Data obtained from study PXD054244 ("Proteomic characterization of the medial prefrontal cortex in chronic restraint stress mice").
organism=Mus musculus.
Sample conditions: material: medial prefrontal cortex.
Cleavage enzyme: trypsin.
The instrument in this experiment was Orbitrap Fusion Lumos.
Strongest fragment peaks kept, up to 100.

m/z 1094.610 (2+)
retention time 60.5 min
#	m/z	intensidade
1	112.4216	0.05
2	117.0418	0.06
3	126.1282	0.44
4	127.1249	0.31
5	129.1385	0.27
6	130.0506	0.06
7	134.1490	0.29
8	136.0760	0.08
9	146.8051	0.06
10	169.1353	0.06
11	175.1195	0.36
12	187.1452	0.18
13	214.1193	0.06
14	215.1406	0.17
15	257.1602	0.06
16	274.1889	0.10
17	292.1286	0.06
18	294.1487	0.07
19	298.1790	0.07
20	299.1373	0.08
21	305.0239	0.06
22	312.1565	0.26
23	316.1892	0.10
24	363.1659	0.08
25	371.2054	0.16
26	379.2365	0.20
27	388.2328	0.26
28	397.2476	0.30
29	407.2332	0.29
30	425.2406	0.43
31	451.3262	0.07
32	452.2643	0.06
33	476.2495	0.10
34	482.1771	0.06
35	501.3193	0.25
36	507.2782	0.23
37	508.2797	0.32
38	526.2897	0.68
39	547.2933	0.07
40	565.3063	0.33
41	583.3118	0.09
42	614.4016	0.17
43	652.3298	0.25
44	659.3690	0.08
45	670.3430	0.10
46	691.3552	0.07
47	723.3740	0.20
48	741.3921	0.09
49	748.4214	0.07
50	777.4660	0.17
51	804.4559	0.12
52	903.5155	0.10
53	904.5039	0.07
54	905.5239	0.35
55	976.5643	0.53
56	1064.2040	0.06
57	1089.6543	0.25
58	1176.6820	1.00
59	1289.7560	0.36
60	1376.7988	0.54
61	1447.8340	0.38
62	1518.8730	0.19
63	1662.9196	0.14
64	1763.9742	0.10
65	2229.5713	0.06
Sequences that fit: {"Q[-17.0265]VTITGSAASISLAQYLINVR": 0.70}
Observed mass: 2187.205 Da
Fragment matches:
  136.08 Y immonium
  175.12 y1
  187.15 internal TI-CO
  214.12 internal NV
  215.14 internal TI
  257.16 y2-NH3
  274.19 y2
  292.13 internal QY
  294.15 b3-H2O
  298.18 internal TIT-H2O
  312.16 b3
  316.19 internal TIT
  363.17 internal AQY
  371.21 y3-NH3
  388.23 y3
  397.25 a4
  407.23 b4-H2O
  425.24 b4
  476.25 internal LAQY
  501.32 y4
  508.28 b5-H2O
  526.29 b5
  565.31 b6-H2O
  583.31 b6
  614.40 y5
  652.33 b7-H2O
  670.34 b7
  723.37 b8-H2O
  777.47 y6
  905.52 y7
  976.56 y8
  1089.65 y9
  1176.68 y10
  1289.76 y11
  1376.80 y12
  1447.83 y13
  1518.87 y14
  1662.92 y16
  1763.97 y17